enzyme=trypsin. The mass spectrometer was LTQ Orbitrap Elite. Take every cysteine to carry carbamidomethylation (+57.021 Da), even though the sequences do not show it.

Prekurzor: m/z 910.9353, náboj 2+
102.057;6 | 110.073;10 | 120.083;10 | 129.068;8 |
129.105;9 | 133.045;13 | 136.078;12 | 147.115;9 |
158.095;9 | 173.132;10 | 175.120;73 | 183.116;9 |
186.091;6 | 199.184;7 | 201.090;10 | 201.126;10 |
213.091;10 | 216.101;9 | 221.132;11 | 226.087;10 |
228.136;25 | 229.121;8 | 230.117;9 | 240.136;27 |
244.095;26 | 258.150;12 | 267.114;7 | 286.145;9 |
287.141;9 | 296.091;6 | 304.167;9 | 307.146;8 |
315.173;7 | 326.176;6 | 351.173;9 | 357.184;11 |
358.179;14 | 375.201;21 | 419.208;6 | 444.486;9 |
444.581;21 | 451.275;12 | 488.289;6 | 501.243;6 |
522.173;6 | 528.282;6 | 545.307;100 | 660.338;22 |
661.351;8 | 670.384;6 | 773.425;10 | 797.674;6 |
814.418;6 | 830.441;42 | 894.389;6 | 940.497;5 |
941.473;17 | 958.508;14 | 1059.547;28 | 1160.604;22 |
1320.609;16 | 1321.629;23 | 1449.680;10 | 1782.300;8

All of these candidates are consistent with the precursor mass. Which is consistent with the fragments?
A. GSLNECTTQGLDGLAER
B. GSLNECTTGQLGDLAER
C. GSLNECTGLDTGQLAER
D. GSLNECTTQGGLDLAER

A. Compare the matched b and y ions: 13 for A, 11 for B, 8 for C and 11 for D.

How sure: high
Annotation: 175.120 = y1, 304.167 = y2, 375.201 = y3, 488.289 = y4, 545.307 = y5, 660.338 = y6, 773.425 = y7, 830.441 = y8, 958.508 = y9, 1059.547 = y10, 1160.604 = y11, 1320.609 = y12, 1449.680 = y13, 258.150 = b3, 501.243 = b5, 158.095 = y1-NH3, 287.141 = y2-NH3, 357.184 = y3-H2O, 358.179 = y3-NH3, 528.282 = y5-NH3, 940.497 = y9-H2O, 941.473 = y9-NH3, 240.136 = b3-H2O, 173.132 = int. SL-CO, 183.116 = int. SL-H2O, 186.091 = int. QG, 201.090 = int. AE, 201.126 = int. SL, 216.101 = int. NE-CO, 226.087 = int. NE-H2O, 228.136 = int. LN, 229.121 = int. LD, 230.117 = int. TQ, 244.095 = int. NE, 102.057 = immonium E, 133.045 = immonium C(cam)